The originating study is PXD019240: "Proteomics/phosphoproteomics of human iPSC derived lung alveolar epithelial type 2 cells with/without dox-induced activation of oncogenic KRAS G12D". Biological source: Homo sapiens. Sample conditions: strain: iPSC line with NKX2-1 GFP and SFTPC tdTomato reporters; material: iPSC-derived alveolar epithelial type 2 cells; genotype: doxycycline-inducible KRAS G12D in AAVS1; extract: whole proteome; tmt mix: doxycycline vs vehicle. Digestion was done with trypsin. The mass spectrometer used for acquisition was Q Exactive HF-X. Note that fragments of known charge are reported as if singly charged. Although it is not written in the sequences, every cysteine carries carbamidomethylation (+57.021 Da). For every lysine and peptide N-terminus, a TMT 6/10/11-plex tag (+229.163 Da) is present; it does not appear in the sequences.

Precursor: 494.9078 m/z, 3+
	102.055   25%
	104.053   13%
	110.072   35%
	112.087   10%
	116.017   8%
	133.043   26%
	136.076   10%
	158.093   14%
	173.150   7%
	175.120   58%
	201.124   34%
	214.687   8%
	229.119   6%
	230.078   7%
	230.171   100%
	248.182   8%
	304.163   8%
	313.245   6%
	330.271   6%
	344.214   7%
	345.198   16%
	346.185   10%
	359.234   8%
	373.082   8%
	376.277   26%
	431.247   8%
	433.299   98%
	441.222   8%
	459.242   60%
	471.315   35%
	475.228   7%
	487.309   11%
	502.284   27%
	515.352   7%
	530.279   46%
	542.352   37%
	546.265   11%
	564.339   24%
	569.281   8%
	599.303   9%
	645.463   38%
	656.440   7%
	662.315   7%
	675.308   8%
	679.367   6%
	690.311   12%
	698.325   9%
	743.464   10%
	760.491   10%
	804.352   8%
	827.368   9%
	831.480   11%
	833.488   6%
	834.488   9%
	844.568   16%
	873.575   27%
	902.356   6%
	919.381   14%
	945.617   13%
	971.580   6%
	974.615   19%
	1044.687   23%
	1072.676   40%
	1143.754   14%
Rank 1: DNACNDMGK
Estimated confidence: 0.99
Runners-up: none
Formula: C53[13C]8H101N15[15N]2O21S2 | Precursor mass error: +0.5 ppm | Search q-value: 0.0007 | Source protein: Protein C10 (C12orf57, Q99622) | Location: 41-49 | Protein's organism: Homo sapiens | Order taken from the database: none
Fragment assignments: {"230.171": "intact tag", "433.299": "y2", "459.242": "b2", "530.279": "b3", "502.284": "a3", "376.277": "y1", "133.043": "imm. C(cam)", "564.339": "y3", "345.198": "b1", "919.381": "b6", "104.053": "imm. M", "690.311": "b4", "431.247": "a2", "804.352": "b5", "662.315": "a4", "679.367": "y4", "902.356": "b6-NH3"}